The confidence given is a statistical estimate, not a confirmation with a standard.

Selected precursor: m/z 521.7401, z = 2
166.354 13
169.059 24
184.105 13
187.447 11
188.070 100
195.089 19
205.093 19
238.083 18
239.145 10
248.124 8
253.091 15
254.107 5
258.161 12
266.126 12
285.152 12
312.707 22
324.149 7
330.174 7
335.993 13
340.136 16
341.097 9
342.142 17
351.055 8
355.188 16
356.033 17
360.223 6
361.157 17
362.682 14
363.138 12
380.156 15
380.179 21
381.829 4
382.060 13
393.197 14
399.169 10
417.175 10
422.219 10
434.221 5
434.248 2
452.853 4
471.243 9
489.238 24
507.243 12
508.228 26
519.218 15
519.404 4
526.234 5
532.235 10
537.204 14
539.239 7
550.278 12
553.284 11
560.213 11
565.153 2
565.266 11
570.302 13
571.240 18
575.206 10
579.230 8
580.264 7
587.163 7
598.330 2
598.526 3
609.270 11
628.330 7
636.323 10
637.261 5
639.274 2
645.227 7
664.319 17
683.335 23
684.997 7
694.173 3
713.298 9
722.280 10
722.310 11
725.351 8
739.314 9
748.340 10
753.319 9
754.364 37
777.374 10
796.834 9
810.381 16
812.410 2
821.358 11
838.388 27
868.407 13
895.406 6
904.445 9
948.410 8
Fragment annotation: y6 683.335; y7 754.364; y8 868.407; b5 417.175; b8 739.314; b9 838.388; y5-NH3 609.270; b4-H2O 342.142; b5-H2O 399.169; b6-NH3 537.204; b8-NH3 722.280; b8-H2O^2 361.157; b9-NH3 821.358; int. AGH 266.126; int. HQGV 422.219
First choice: SSNAGHQGVW
P(correct): 0.99
Formula: C44H63N15O15
Calculated monoisotopic mass: 1041.4628 Da
Precursor mass error: +2.7 ppm
Matched intensity: 20%
Bond coverage: 6 of 9
Protein: Nidogen-1 (Nid1, P10493)
Protein positions: 252-261
Species: Mus musculus
Observed mass: 1041.466 Da
Stretches of unproven order: H6-G8

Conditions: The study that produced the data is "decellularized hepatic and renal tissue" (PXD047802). The sample was taken from Mus musculus. The study characterizes the extracellular matrix proteome (matrisome) of mouse liver and kidney scaffolds produced by whole-organ perfusion decellularization. Decellularized liver and kidney scaffolds were analyzed by label-free shotgun proteomics to compare tissue-specific matrisome composition. The proteins underwent trypsin digestion. Mass spectrometer: impact II.